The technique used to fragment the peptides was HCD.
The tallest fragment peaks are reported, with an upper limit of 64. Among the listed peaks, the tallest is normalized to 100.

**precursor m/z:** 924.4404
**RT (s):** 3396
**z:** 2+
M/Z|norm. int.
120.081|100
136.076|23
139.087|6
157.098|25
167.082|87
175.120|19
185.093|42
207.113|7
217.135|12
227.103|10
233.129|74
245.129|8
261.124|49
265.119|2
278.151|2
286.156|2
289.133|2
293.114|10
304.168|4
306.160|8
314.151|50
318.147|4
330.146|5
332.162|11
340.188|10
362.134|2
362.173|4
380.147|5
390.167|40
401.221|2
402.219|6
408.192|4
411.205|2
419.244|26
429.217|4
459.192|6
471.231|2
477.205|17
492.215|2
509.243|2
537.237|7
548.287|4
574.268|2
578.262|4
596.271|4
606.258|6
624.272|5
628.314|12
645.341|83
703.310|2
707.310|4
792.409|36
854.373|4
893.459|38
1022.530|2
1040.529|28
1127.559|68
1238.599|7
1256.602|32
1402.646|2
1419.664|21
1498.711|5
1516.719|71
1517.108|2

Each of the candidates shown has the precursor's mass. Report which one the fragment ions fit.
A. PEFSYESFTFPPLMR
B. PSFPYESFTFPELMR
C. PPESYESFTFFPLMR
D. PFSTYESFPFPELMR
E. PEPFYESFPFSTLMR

B; PSFPYESFTFPELMR.

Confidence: 0.99
Matched peaks: [(120.08, "immonium F"), (136.08, "immonium Y"), (157.10, "a2"), (167.08, "b2-H2O"), (175.12, "y1"), (185.09, "b2"), (217.14, "internal FP-CO"), (227.10, "internal PE"), (233.13, "internal PY-CO"), (245.13, "internal FP"), (261.12, "internal PY"), (265.12, "internal YE-CO"), (289.13, "y2-NH3"), (293.11, "internal YE"), (304.17, "a3"), (306.16, "y2"), (314.15, "b3-H2O"), (332.16, "b3"), (340.19, "internal PEL"), (362.13, "internal YES-H2O"), (380.15, "internal YES"), (390.17, "internal PYE"), (401.22, "a4"), (402.22, "y3-NH3"), (408.19, "internal FPY"), (411.21, "b4-H2O"), (419.24, "y3"), (429.22, "b4"), (471.23, "internal PELM"), (537.24, "internal FPYE"), (548.29, "y4"), (574.27, "b5-H2O"), (624.27, "internal PYESF"), (628.31, "y5-NH3"), (645.34, "y5"), (703.31, "b6-H2O"), (792.41, "y6"), (893.46, "y7"), (1040.53, "y8"), (1127.56, "y9"), (1238.60, "y10-H2O"), (1256.60, "y10"), (1402.65, "y11-NH3"), (1419.66, "y11"), (1498.71, "y12-H2O"), (1516.72, "y12")]